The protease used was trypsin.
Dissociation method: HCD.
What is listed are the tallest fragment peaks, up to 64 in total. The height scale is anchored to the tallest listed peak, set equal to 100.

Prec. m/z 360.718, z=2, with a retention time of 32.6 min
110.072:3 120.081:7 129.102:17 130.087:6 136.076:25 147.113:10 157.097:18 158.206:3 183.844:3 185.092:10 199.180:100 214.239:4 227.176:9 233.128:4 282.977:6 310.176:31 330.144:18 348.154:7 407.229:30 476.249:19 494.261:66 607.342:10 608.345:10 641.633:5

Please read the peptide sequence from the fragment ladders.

Precursor at m/z 360.718 and 2+, hence neutral mass 719.421 Da.

y ions read from the C-terminal end; the starting point is water plus a proton (19.018):
y1 147.113: +128.095 = K
y2 310.176: +163.063 = Y
y3 407.229: +97.053 = P
y4 494.261: +87.032 = S
y5 607.342: +113.081 = L/I
How far from the last y ion to MH+? 113.09 = L/I

The matching sequence is LISPYK, which has a calculated mass of 719.422 Da. The masses do not tell L from I, so that choice is not read from the ladders.

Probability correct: 0.99
Peak annotations: 147.113 (y1); 310.176 (y2); 407.229 (y3); 494.261 (y4); 607.342 (y5); 227.176 (b2); 129.102 (y1-H2O); 130.087 (y1-NH3); 476.249 (y4-H2O); 199.180 (a2); 157.097 (int. SP-CO); 185.092 (int. SP); 330.144 (int. SPY-H2O); 348.154 (int. SPY); 136.076 (immonium Y)